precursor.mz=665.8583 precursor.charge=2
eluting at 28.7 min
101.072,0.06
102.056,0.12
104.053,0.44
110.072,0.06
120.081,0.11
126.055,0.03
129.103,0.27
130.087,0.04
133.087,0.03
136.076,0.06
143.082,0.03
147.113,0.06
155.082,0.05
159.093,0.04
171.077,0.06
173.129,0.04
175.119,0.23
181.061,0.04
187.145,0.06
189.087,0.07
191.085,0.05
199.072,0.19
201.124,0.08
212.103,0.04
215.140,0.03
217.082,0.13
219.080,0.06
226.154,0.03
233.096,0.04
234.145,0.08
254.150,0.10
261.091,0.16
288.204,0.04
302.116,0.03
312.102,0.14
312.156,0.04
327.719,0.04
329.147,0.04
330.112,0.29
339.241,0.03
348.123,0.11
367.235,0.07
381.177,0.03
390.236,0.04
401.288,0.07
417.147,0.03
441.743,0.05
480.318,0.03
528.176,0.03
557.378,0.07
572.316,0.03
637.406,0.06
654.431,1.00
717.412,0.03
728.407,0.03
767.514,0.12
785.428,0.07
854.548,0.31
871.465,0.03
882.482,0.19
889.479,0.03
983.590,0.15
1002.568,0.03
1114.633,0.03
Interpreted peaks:
175.119	y1
288.204	y2
401.288	y3
557.378	y5
654.431	y6
327.719	y6^2
767.514	y7
854.548	y8
983.590	y9
1114.633	y10
217.082	b2
348.123	b3
637.406	y6-NH3
199.072	b2-H2O
330.112	b3-H2O
102.056	a1
189.087	a2
155.082	PG internal
173.129	SL-CO internal
191.085	SM-CO internal
201.124	SL internal
219.080	SM internal
233.096	ME-CO internal
254.150	PGV internal
261.091	ME internal
367.235	LPGV internal
480.318	PGVIL internal
104.053	imm M
Ranking:
1. ESMESLPGVILR (0.99)
Calculated mass: 1329.6962 Da
Mass error: +4.4 ppm
Bond coverage: 9 of 11
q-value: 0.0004
Protein match: Putative TonB-dependent receptor (NITMOv2_0554, A0A0K2G7T3)
Residues: 158-169
Order taken from the database: E1-S2, G8-V9

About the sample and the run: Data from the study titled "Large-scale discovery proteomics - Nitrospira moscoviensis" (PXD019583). Derived from Nitrospira moscoviensis. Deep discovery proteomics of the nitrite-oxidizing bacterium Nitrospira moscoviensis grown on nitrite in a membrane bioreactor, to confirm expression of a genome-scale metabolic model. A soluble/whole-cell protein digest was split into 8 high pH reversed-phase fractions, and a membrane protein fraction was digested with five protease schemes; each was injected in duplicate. Conditions of this sample: strain: M-1; genome: NZ_CP011801.1; material: cells; medium: NOB mineral salts medium with nitrite; setting: membrane bioreactor, steady state; extract: membrane protein fraction (DDM solubilised). Cleavage enzyme: trypsin. MS instrument: Q Exactive.